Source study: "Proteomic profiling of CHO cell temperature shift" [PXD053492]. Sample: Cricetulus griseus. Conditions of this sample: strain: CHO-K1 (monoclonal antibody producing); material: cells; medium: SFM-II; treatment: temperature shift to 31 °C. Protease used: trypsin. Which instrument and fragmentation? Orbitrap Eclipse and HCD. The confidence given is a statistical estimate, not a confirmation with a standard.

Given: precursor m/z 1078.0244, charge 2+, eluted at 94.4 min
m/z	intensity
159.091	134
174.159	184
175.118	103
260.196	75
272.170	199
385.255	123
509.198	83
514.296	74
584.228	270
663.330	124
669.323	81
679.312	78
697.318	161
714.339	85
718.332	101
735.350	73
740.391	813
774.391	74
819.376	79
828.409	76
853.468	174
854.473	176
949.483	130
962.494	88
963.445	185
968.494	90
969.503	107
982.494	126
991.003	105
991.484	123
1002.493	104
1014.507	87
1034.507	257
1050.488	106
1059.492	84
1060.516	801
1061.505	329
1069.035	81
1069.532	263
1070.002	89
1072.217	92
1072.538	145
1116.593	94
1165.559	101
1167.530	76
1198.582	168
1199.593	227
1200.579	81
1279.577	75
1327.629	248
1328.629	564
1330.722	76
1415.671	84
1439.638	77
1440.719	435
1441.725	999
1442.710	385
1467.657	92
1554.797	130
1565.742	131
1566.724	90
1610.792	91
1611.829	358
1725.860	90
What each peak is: 175.118 is y(1) | 272.170 is y(2) | 385.255 is y(3) | 514.296 is y(4) | 740.391 is y(6) | 853.468 is y(7) | 968.494 is y(8) | 1069.532 is y(9) | 1198.582 is y(10) | 1327.629 is y(11) | 1440.719 is y(12) | 1725.860 is y(15) | 962.494 is y(17)++ | 991.003 is y(18)++ | 1034.507 is y(19)++ | 828.409 is b(9) | 1415.671 is b(14) | 982.494 is y(18)-NH3++ | 584.228 is b(7)-H2O | 697.318 is b(8)-H2O | 1069.035 is prec-H2O++ | 854.473 is y(7) M+1 | 969.503 is y(8) M+1 | 1199.593 is y(10) M+1
Candidate: SSGPTN[Deamidated]GIIEETDIPEELPR, probability 55%
Measured neutral mass: 2154.034 Da